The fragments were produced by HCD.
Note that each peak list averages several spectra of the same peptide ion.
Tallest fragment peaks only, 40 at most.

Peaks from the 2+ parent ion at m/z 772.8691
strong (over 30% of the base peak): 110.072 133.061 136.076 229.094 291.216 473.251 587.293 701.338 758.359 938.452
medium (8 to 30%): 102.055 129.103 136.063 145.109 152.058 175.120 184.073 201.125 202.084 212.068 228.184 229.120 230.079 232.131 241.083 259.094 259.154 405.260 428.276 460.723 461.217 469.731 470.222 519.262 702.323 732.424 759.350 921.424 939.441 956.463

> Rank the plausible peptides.
- (itraq4)-EAQNNGPTVEEVN - 0.99

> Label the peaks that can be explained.
133.061 y1
758.359 b6
938.452 b8-H2O
701.338 b5
587.293 b4
473.251 b3
939.441 b8-NH3
145.109 tag ion
232.131 y2
759.350 b6 13C
956.463 b8
102.055 E immonium

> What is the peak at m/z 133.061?
m/z 133.061 corresponds to y1, i.e. the last residue (N), charge 1+.